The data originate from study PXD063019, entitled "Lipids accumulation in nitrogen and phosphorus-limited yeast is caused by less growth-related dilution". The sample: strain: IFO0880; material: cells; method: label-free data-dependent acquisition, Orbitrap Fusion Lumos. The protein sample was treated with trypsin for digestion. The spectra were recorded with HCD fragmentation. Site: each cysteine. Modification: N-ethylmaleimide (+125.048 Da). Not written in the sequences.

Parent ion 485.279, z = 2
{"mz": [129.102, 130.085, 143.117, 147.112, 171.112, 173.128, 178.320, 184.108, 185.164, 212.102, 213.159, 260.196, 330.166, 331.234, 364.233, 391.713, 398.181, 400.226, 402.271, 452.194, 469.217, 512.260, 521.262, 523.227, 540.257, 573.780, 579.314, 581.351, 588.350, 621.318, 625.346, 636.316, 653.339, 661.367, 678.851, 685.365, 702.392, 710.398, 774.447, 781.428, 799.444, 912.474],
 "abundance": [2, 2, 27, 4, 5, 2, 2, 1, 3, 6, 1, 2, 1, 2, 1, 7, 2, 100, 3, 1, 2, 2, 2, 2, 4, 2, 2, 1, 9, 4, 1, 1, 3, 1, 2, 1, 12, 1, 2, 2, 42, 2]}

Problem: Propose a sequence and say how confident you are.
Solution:
* GLPNWAALK (99%)

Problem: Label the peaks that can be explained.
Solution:
- 147.11: y1
- 260.20: y2
- 331.23: y3
- 402.27: y4
- 588.35: y5
- 702.39: y6
- 799.44: y7
- 400.23: y7^2
- 171.11: b2
- 129.10: y1-H2O
- 130.09: y1-NH3
- 685.37: y6-NH3
- 391.71: y7-NH3^2
- 621.32: b6-H2O
- 143.12: a2
- 184.11: int PN-CO
- 212.10: int PN
- 398.18: int PNW
- 469.22: int PNWA
- 540.26: int PNWAA
- 653.34: int PNWAAL